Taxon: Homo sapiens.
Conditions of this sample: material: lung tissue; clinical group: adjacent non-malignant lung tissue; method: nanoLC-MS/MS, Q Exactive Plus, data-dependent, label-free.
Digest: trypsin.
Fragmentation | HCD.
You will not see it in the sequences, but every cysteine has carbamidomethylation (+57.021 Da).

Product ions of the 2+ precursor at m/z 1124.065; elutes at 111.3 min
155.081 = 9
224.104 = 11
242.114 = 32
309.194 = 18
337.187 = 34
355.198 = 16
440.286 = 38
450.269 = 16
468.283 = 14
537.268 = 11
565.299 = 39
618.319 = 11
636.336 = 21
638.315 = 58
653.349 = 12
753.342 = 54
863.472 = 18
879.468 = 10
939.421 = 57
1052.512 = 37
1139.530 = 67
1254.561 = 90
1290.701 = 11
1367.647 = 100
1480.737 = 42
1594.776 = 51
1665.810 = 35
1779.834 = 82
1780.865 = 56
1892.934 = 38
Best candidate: GPSLLNANLLDSLWDTFQN[Deamidated]K - 0.65; alternatively GPSLLNANLLDSLWDTFQ[Deamidated]NK - 0.35
Source protein: Collagen alpha-6(VI) chain (COL6A6, A6NMZ7) | Taxon: Homo sapiens | Precursor neutral mass: 2246.115 Da
Ions assigned (top candidate): b(2) 155.081, b(3)-H2O 224.104, b(3) 242.114, b(4)-H2O 337.187, b(4) 355.198, a(5) 440.286, b(5)-H2O 450.269, b(5) 468.283, y(4) 537.268, b(6)-NH3 565.299, b(7)-NH3 636.336, y(5) 638.315, y(6) 753.342, b(9)-NH3 863.472, y(7) 939.421, y(8) 1052.512, y(9) 1139.530, y(10) 1254.561, b(13)-H2O 1290.701, y(11) 1367.647, y(12) 1480.737, y(13) 1594.776, y(14) 1665.810, y(15) 1779.834, y(16) 1892.934